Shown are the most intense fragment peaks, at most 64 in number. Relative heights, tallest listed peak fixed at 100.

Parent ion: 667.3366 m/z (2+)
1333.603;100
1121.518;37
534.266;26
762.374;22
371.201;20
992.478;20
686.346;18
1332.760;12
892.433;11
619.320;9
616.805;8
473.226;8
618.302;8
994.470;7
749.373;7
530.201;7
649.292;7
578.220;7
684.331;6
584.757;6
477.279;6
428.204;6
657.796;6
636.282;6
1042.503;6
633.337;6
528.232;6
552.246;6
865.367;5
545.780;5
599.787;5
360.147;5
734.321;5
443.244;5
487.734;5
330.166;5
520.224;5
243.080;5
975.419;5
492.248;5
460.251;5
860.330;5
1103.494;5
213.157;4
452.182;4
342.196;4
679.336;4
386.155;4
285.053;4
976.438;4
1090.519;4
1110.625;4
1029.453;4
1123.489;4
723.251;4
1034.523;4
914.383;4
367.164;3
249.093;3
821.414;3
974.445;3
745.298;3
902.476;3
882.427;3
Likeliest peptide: VLETEEVYSHK
Confidence: 0.99
Share of listed intensity explained: 31%
Bond coverage: 7 of 10
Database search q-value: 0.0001
Source protein: G protein-coupled receptor kinase 5 (GRK5, P34947)
Species: Homo sapiens
Measured neutral mass: 1332.659 Da
Order taken from the database: V1-L2, S9-K11
Peaks accounted for:
- y3 +SHK, 371.201
- y4 +Y, 534.266
- y5 +V, 633.337
- y6 +E, 762.374
- y8 +TE, 992.478
- y9 +E, 1121.518
- b2 +VL, 213.157
- b3 +E, 342.196
- b4 +T, 443.244
- y8-H2O, 974.445
- y8-NH3, 975.419
- y8-H2O^2, 487.734
- y9-H2O, 1103.494
- y9-H2O^2, 552.246

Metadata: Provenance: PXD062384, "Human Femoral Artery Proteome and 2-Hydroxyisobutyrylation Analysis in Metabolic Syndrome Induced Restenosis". Species: Homo sapiens. Cleavage enzyme: trypsin. Instrument = timsTOF Pro. Processing: isotope clusters collapsed and converted to charge 1; other peaks left as measured.